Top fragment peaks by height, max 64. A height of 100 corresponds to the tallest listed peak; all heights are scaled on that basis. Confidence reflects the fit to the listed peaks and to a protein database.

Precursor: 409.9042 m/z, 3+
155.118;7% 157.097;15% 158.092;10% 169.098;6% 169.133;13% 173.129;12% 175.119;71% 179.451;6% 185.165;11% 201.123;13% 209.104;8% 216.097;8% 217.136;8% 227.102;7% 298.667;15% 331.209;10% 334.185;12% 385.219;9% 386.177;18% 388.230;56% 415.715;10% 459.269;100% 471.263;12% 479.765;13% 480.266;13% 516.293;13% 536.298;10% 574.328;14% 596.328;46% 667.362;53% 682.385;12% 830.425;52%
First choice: GVLKYAHAGGVR [very high]
Modifications: none
Error: +1.9 ppm
Matched intensity: 76%
Bonds covered: 9 of 11
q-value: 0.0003
Order taken from the database: G1-V2, G10-V11
Assigned peaks: b2 at 157.097; y1-17 at 158.092; y1 at 175.119; int(AH) at 209.104; y6^2 at 298.667; y3 at 331.209; y7^2 at 334.185; b7^2 at 385.219; y4 at 388.230; y8^2 at 415.715; y5 at 459.269; y9^2 at 479.765; y9^2 M+1 at 480.266; y10^2 at 536.298; y6 at 596.328; y7 at 667.362; y8 at 830.425

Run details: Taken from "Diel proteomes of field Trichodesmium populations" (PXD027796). The sample: organism: Trichodesmium; material: colonies of mixed morphology; setting: open ocean surface, subtropical Atlantic; extract: SDS protein extract, tryptic digest. The digesting enzyme was trypsin. The instrument used was Q Exactive HF.